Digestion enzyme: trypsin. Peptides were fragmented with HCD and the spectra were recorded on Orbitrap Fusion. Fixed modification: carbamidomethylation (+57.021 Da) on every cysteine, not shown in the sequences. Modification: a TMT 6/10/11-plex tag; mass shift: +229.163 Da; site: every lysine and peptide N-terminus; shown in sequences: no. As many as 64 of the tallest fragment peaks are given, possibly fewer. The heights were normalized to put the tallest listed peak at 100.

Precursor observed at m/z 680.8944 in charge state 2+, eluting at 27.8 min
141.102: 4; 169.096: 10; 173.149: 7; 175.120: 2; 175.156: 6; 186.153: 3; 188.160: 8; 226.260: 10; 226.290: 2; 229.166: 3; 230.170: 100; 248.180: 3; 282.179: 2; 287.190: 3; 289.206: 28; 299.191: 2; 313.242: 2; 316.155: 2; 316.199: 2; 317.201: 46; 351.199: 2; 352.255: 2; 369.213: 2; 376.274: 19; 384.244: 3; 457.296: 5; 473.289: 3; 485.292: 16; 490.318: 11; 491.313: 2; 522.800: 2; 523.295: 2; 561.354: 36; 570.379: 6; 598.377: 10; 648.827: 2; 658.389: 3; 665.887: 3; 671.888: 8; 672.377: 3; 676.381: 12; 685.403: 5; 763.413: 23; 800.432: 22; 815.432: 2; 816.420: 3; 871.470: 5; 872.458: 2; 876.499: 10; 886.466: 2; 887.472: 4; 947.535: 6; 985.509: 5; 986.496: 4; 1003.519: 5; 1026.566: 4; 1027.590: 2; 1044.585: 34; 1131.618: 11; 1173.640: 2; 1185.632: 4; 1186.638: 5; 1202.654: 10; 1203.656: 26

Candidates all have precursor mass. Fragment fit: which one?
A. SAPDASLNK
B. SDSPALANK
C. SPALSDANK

Candidate C: SPALSDANK.

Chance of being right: 99%
Fragment annotation:
- y1, 376.274
- y2, 490.318
- y3, 561.354
- y4, 676.381
- y5, 763.413
- y6, 876.499
- y7, 947.535
- y8, 1044.585
- y8++, 522.800
- b1, 317.201
- b3, 485.292
- b4, 598.377
- b5, 685.403
- b6, 800.432
- b7, 871.470
- b8, 985.509
- y2-NH3, 473.289
- y8-H2O, 1026.566
- a1, 289.206
- a3, 457.296
- a4, 570.379
- parent-H2O++, 671.888
- parent-NH3++, 672.377
- int PA-CO, 141.102
- int PA, 169.096
- int PAL, 282.179
- int PALS, 369.213
- tag ion, 230.170